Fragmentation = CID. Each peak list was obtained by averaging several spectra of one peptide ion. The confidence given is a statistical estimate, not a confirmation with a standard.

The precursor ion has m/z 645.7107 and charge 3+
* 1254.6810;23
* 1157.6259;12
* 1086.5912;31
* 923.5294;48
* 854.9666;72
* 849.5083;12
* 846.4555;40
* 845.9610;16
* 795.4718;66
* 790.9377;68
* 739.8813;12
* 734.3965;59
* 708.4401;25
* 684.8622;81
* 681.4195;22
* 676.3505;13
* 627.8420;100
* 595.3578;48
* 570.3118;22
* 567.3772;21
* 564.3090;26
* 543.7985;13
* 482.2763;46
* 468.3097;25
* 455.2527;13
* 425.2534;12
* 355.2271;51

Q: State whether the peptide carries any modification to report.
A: No, there is none to report.

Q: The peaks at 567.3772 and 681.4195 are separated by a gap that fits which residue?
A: It works out to 114.0423, which fits asparagine (N) (residue mass 114.0429).

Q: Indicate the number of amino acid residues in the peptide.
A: Its length is 17 residues.

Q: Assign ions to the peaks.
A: 425.25 [y3] | 482.28 [y4] | 595.36 [y5] | 708.44 [y6] | 795.47 [y7] | 923.53 [y8] | 1086.59 [y9] | 543.80 [y9 2+] | 1157.63 [y10] | 1254.68 [y11] | 627.84 [y11 2+] | 684.86 [y12 2+] | 734.40 [y13 2+] | 790.94 [y14 2+] | 854.97 [y15 2+] | 355.23 [b3] | 468.31 [b4] | 567.38 [b5] | 681.42 [b6] | 849.51 [b8] | 570.31 [y10-H2O 2+] | 676.35 [y12-NH3 2+] | 845.96 [y15-H2O 2+] | 846.46 [y15-NH3 2+] | 455.25 [internal-QLVN]

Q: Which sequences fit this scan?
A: LLQLVNPAYQSLLGHLR
Posterior probability: 99%

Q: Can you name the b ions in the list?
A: b3, b4, b5, b6 and b8.

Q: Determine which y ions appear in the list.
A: y3, y4, y5, y6, y7, y8, y9, y10, y11, y12, y13, y14 and y15.